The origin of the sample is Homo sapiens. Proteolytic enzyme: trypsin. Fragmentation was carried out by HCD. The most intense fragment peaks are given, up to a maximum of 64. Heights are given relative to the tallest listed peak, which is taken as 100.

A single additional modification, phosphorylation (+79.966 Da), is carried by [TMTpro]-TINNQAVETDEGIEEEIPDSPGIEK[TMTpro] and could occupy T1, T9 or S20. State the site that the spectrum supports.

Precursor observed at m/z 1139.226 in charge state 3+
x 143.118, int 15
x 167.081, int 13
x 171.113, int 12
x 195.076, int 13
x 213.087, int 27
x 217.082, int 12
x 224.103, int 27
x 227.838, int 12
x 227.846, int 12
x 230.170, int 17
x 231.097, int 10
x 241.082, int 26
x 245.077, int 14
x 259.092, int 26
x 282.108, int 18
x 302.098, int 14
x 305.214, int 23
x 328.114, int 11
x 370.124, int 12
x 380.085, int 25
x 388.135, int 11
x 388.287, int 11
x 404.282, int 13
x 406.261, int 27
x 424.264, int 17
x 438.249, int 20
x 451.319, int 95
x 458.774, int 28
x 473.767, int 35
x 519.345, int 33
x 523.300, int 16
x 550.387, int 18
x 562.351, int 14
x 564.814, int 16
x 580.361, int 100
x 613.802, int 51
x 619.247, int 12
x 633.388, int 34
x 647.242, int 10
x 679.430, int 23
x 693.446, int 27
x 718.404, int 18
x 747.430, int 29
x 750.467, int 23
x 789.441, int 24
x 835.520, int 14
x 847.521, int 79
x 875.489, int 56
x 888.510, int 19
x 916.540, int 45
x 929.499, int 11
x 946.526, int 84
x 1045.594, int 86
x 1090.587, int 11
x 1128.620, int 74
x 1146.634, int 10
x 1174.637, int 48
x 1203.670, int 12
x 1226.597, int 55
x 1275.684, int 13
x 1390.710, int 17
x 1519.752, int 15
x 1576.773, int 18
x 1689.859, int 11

The fragment evidence, y8 2+ at 613.802, y8 at 1226.597 and b12 at 1576.773, agrees with S20 but not with T9. Judged by b5 at 875.489, b6 at 946.526 and b7 at 1045.594, the fit is to S20 and not to T1. Localized to S20: [TMTpro]-TINNQAVETDEGIEEEIPDS[Phospho]PGIEK[TMTpro].

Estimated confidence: 0.99
Marked peaks: y1 451.32, y2 580.36, y3 693.45, y4 750.47, y5 847.52, y5 2+ 424.26, y8 1226.60, y8 2+ 613.80, b1 406.26, b2 519.35, b3 633.39, b4 747.43, b5 875.49, b6 946.53, b7 1045.59, b8 1174.64, b9 1275.68, b10 1390.71, b11 1519.75, b12 1576.77, b13 1689.86, y2-H2O 562.35, y6-H3PO4 916.54, y6-H3PO4 2+ 458.77, y8-H3PO4 1128.62, y8-H3PO4 2+ 564.81, b6-NH3 929.50, a8 1146.63, internal AV-CO 143.12, internal AV 171.11, internal PD 213.09, internal TD 217.08, internal ET 231.10, internal EE-H2O 241.08, internal DE 245.08, internal EE 259.09, internal DEG 302.10, internal EEE-H2O 370.12, internal PDS[Phospho] 380.09, internal EEE 388.14, internal PDS[Phospho]PGI 647.24, whole tag 305.21